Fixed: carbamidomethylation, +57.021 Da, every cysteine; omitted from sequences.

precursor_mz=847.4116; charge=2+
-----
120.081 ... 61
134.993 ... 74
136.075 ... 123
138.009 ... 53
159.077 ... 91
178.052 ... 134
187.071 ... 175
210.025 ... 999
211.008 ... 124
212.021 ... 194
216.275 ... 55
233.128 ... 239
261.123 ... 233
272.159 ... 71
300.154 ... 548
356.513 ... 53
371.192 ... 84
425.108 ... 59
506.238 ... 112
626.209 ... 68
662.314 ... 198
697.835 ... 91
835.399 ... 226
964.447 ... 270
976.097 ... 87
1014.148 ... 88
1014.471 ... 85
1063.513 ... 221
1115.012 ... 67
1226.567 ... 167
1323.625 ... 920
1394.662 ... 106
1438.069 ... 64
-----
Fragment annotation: imm(Y) 136.08; a2 159.08; b2 187.07; int PY-CO 233.13; int PY 261.12; a3 272.16; b3 300.15; b4 371.19; y4 506.24; y11 2+ 662.31; y12 2+ 697.84; y7 835.40; y8 964.45; y9 1063.51; y10 1226.57; y11 1323.63; y12 1394.66
Interpretation: DALAPYVESIEAEMR (near certain)
Mass error: +3.4 ppm
Share of listed intensity explained: 63%
Bonds covered: 8 of 14
Precursor neutral mass: 1692.809 Da
Order taken from the database: D1-A2, S9-E11, A12-R15

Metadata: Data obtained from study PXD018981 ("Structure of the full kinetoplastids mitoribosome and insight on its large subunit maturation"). Organisms in this study: Leishmania tarentolae and Trypanosoma cruzi cruzi. The digest was prepared with trypsin. The instrument was Q Exactive.